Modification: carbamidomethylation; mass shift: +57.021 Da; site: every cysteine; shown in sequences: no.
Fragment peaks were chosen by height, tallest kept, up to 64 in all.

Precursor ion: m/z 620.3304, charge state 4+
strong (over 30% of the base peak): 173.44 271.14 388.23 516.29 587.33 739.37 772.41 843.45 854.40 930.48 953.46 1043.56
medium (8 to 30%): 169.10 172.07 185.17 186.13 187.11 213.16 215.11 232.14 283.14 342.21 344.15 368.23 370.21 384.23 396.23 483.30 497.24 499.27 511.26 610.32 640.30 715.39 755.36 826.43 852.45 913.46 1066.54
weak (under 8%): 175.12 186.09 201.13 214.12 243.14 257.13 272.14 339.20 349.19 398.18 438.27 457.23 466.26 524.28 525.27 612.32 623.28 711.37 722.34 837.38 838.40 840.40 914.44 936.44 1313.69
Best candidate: VDPANIDEVIVGNVLSAGQAQGVGR (99%)
Molecular formula: C105H176N32O37 | Explained intensity: 76% | Species: Fusobacterium nucleatum | Observed mass: 2477.292 Da
Ion assignments:
175.12,y1+
232.14,y2+
388.23,y4+
516.29,y5+
587.33,y6+
715.39,y7+
772.41,y8+
843.45,y9+
930.48,y10+
1043.56,y11+
1313.69,y14+
215.11,b2+
497.24,b5+
610.32,b6+
854.40,b8+
953.46,b9+
1066.54,b10+
499.27,y5-NH3+
826.43,y9-NH3+
913.46,y10-NH3+
457.23,y10-NH3++
936.44,b9-NH3+
187.11,a2+
169.10,int PA
172.07,int GN
185.17,int VI-CO
186.09,int AN
186.13,int NV-CO
201.13,int LS
213.16,int VI
214.12,int NV
257.13,int AGQ
271.14,int VGN
283.14,int PAN
384.23,int IVGN
396.23,int PANI
511.26,int PANID
640.30,int PANIDE

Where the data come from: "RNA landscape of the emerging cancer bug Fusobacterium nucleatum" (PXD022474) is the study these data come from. This sample is of Fusobacterium nucleatum subsp. nucleatum ATCC 23726 origin. Experimental condition: strain: ATCC 23726. Digestion enzyme: trypsin. Spectra from Orbitrap Fusion, fragmentation method HCD.